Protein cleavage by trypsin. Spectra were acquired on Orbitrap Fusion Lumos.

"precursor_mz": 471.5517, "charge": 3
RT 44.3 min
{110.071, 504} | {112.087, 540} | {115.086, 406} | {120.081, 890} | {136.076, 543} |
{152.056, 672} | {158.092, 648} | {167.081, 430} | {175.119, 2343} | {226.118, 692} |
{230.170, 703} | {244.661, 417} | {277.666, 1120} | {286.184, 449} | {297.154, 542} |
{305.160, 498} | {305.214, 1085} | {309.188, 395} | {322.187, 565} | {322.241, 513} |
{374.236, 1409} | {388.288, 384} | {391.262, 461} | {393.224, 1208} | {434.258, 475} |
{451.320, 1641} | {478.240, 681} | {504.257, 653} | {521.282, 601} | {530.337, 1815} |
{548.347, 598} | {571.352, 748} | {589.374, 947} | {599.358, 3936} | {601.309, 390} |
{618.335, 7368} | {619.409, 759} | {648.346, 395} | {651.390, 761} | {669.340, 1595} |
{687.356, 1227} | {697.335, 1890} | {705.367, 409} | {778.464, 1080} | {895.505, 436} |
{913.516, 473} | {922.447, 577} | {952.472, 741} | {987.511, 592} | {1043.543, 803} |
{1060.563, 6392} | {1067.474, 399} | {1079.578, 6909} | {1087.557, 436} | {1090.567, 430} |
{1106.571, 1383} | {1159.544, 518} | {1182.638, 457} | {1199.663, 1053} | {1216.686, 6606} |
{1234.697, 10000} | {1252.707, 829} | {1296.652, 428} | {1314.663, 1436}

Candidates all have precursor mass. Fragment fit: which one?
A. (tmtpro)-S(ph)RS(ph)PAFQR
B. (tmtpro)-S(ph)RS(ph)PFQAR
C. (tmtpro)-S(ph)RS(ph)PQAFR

Candidate C: (tmtpro)-S(ph)RS(ph)PQAFR. The b and y ion matches total 3 for A, 3 for B and 5 for C.

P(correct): 0.99
Fragment matches: 112.087 = imm. R-NH3, 120.081 = imm. F, 158.092 = y1-NH3, 175.119 = y1, 297.154 = int. PQA, 305.160 = y2-NH3, 305.214 = cleaved tag, 322.187 = y2, 393.224 = y3, 504.257 = y4-NH3, 521.282 = y4, 530.337 = b2-H3PO4, 601.309 = y5-NH3, 618.335 = y5, 687.356 = y6-H3PO4, 697.335 = b3-H3PO4, 922.447 = b5-H3PO4